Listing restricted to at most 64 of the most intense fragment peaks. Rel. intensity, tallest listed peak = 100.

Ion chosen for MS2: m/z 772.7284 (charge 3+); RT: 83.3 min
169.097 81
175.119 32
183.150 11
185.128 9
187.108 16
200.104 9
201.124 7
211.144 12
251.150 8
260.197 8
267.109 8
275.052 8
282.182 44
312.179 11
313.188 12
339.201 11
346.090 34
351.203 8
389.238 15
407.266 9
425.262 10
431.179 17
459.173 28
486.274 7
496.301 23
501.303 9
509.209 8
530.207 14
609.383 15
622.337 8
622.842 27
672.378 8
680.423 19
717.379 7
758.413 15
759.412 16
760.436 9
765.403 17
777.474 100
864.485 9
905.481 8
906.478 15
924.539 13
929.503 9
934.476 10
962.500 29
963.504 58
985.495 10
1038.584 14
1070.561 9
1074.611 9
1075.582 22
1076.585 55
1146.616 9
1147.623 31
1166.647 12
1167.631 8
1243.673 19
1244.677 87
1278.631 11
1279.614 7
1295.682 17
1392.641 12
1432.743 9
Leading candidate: C[Pyro-carbamidomethyl]MALAQLLHEQNFPAIAIHR
P(correct): 75%
Alternative assignments: another sequence or form, probability 25%
Observed mass: 2315.163 Da
Interpreted peaks: 175.12 y1 | 312.18 y2 | 425.26 y3 | 496.30 y4 | 609.38 y5 | 680.42 y6 | 777.47 y7 | 389.24 y7^2 | 924.54 y8 | 1038.58 y9 | 1166.65 y10 | 1295.68 y11 | 1432.74 y12 | 929.50 y16^2 | 275.05 b2 | 346.09 b3 | 459.17 b4 | 530.21 b5 | 1392.64 b12 | 760.44 y7-NH3 | 431.18 a4 | 282.18 internal-PAI | 313.19 internal-LAQ | 509.21 internal-HEQN

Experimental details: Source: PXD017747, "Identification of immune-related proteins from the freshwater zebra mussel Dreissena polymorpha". Sample species: Dreissena polymorpha. Enzyme used for proteolysis: trypsin. Acquired on Q Exactive HF.